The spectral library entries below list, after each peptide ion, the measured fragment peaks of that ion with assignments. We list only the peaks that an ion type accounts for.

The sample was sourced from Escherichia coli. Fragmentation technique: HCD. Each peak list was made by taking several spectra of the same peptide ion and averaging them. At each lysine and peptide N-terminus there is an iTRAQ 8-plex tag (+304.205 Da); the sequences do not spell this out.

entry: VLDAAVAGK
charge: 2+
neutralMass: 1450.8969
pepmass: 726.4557
m_z: [404.280, 632.392, 774.467, 305.211, 579.376, 508.339, 703.430, 451.317, 1048.634, 873.535, 517.365, 820.520, 376.286, 678.445, 935.547, 944.571, 749.483, 1001.596, 489.370, 357.178, 746.474, 371.193, 258.110, 300.156, 845.538, 675.434, 242.151]
int: [100, 50, 39, 37, 32, 28, 26, 24, 23, 22, 22, 20, 18, 15, 13, 11, 10, 5, 5, 4, 4, 4, 4, 4, 3, 3, 2]
annotation: ["b1", "b3", "b5", "whole tag", "y3", "y2", "b4", "y1", "y8", "b6", "b2", "y6", "a1", "y4", "y7", "b7", "y5", "b8", "a2", "DAAV internal", "a5", "LDAA internal", "DAA internal", "LDA internal", "a6", "a4", "AAV internal"]
Confidence in the match: 99%

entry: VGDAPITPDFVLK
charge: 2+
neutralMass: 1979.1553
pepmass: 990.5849
m_z: [576.329, 404.279, 451.318, 647.366, 305.211, 958.553, 564.403, 1022.623, 1333.817, 857.503, 461.301, 810.542, 360.156, 376.285, 1170.637, 940.540, 1404.847, 619.370, 1123.659, 1576.897, 744.420, 459.226, 312.194, 1416.764, 663.470, 811.532, 829.501, 565.400]
int: [100, 70, 65, 65, 46, 26, 26, 26, 22, 19, 18, 17, 15, 15, 15, 12, 12, 11, 10, 9, 9, 9, 9, 7, 7, 7, 6, 6]
annotation: ["b3", "b1", "y1", "b4", "whole tag", "b7", "y2", "y6", "y9", "b6", "b2", "y4", "PDF internal", "a1", "b9", "b7-H2O", "y10", "a4", "y7", "y12", "b5", "PDFV internal", "PIT internal", "b11", "y3", "y4 iso1", "a6", "y2 iso1"]
Confidence in the match: 99%

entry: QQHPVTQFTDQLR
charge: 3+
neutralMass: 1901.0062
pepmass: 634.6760
m_z: [110.072, 175.120, 305.211, 561.331, 433.272, 101.072, 349.699, 1008.509, 698.387, 416.263, 1204.632, 632.347, 158.093, 670.394, 288.206]
int: [100, 46, 39, 25, 22, 20, 18, 16, 12, 12, 11, 10, 7, 5, 4]
annotation: ["imm. H", "y1", "whole tag", "b2", "b1", "imm. Q", "b3++", "y8", "b3", "y3", "y10", "y5", "y1-NH3", "a3", "y2"]
Confidence in the match: 99%

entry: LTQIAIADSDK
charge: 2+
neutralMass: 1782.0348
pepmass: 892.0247
m_z: [305.210, 418.294, 451.315, 647.401, 831.525, 653.373, 944.609, 1023.559, 839.441, 519.347, 832.514, 768.404, 501.331, 952.523, 1332.712, 1130.667, 390.301, 1136.653, 1365.734]
int: [100, 91, 73, 50, 44, 34, 29, 26, 23, 21, 19, 17, 16, 15, 15, 14, 9, 7, 6]
annotation: ["whole tag", "b1", "y1", "b3", "b5", "y3", "b6", "y7", "y5", "b2", "b5 iso1", "y4", "b2-H2O", "y6", "b10", "b8", "a1", "y8", "y10"]
Confidence in the match: 99%

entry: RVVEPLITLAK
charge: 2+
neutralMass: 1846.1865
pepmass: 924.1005
m_z: [451.319, 597.884, 788.497, 499.822, 606.889, 522.357, 1396.895, 556.365, 771.471, 305.212, 998.635, 915.596, 461.315, 1111.721, 443.279, 1368.898, 1083.724, 1059.712, 736.492, 543.359, 1297.866, 1194.760, 760.501, 1325.862, 642.428, 970.643, 1212.771, 635.443, 915.105, 654.426, 659.455, 532.391, 981.614, 698.951, 631.462]
int: [100, 74, 74, 48, 44, 42, 34, 33, 33, 32, 32, 31, 30, 30, 30, 30, 27, 21, 20, 20, 20, 20, 18, 17, 17, 15, 15, 14, 12, 12, 11, 10, 9, 8, 8]
annotation: ["y1", "b8-H2O++", "b4", "b6++", "b8++", "y2", "b10", "b7++", "b4-NH3", "whole tag", "b6", "prec-NH3++", "b1", "b7", "b5++", "y10-H2O", "a7", "y7", "y4", "b2-NH3", "a9", "b8-H2O", "a4", "b9", "b3-NH3", "a6", "b8", "y3", "prec-H2O++", "b9-H2O++", "b3", "a2", "b6-NH3", "b10++", "a3"]
Confidence in the match: 99%

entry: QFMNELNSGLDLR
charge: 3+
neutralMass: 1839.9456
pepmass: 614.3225
m_z: [288.205, 433.271, 580.341, 774.416, 104.054, 175.120, 954.469, 660.373, 102.056, 825.425, 573.339, 711.383, 552.347, 305.212, 244.094, 757.390, 226.084, 887.501, 403.232, 271.178, 405.277, 158.093, 202.084, 246.092, 216.099, 101.072, 229.120, 926.471, 201.125, 756.407, 683.387, 386.205, 516.316, 375.135, 1016.543, 563.314, 373.173, 870.471, 286.143, 174.089]
int: [100, 82, 47, 40, 38, 35, 21, 21, 20, 19, 16, 15, 14, 13, 13, 12, 12, 10, 8, 8, 7, 7, 7, 7, 6, 6, 5, 5, 5, 5, 4, 4, 3, 3, 3, 3, 3, 3, 3, 2]
annotation: ["y2", "b1", "b2", "y7", "imm. M", "y1", "b5", "y6", "imm. E", "b4", "y5", "b3", "a2", "whole tag", "NE internal", "y7-NH3", "NE-H2O internal", "y8", "y3", "y2-NH3", "a1", "y1-NH3", "NS internal", "MN internal", "NE-CO internal", "imm. Q", "LD internal", "a5", "LD-CO internal", "y7-H2O", "a3", "y3-NH3", "y4", "MNE internal", "y9", "b2-NH3", "SGLD internal", "y8-NH3", "GLD internal", "NS-CO internal"]
Confidence in the match: 99%